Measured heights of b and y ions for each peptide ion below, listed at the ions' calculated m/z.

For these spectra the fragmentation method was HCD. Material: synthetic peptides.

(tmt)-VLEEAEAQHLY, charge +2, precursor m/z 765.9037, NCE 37
182.081  20 "y1+"
295.165  40 "y2+"
329.239  200 "b1+"
432.224  180 "y3+"
442.323  130 "b2+"
571.365  260 "b3+"
618.825  140 "b9++"
631.320  20 "y5+"
675.367  30 "b10++"
700.408  550 "b4+"
771.445  600 "b5+"
900.488  1000 "b6+"
971.525  840 "b7+"
1099.583  900 "b8+"
1202.569  10 "y10+"

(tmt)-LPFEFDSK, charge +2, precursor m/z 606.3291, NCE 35
147.113  320 "y1+"
234.145  830 "y2+"
343.254  1000 "b1+"
349.172  140 "y3+"
440.307  70 "b2+"
496.240  100 "y4+"
587.375  350 "b3+"
625.283  40 "y5+"
716.418  720 "b4+"
772.351  20 "y6+"
863.486  90 "b5+"
869.404  150 "y7+"
978.513  460 "b6+"
1065.545  50 "b7+"

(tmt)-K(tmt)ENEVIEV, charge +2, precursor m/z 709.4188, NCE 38
118.086  10 "y1+"
247.129  10 "y2+"
480.282  1000 "b4++"
529.816  600 "b5++"
586.358  190 "b6++"
587.428  20 "b1+"
650.879  120 "b7++"
830.514  10 "b3+"
959.556  70 "b4+"
1058.625  40 "b5+"

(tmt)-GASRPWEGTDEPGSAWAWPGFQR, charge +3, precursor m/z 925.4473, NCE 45
120.081  400 "F immonium"
175.119  630 "y1+"
287.192  230 "b1+"
302.664  30 "y5++"
303.178  90 "y2+"
358.229  320 "b2+"
445.261  210 "b3+"
450.246  60 "y3+"
507.267  230 "y4+"
524.262  40 "y8++"
535.783  30 "b8++"
586.307  70 "b9++"
601.362  120 "b4+"
604.320  780 "y5+"
643.820  1000 "b10++"
708.341  270 "b11++"
756.868  50 "b12++"
785.378  130 "b13++"
790.399  200 "y6+"
828.894  110 "b14++"
861.437  220 "y7+"
864.413  60 "b15++"
1047.516  90 "y8+"
1118.553  60 "y9+"
1262.607  60 "y11+"
1286.633  260 "b10+"
1359.659  110 "y12+"
1415.675  60 "b11+"
1488.702  30 "y13+"
1656.781  20 "b14+"

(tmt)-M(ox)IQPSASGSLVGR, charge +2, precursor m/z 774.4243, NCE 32
175.119  220 "y1+"
232.140  90 "y2+"
331.209  70 "y3+"
377.206  370 "b1+"
444.293  30 "y4+"
465.754  20 "y10++"
490.290  180 "b2+"
531.325  20 "y5+"
588.346  70 "y6+"
618.348  370 "b3+"
675.378  80 "y7+"
746.416  80 "y8+"
802.433  20 "b5+"
833.448  70 "y9+"
873.470  40 "b6+"
930.500  1000 "y10+"
960.502  10 "b7+"
1017.524  10 "b8+"
1058.559  290 "y11+"
1104.556  40 "b9+"
1171.643  290 "y12+"
1217.640  30 "b10+"
1373.730  20 "b12+"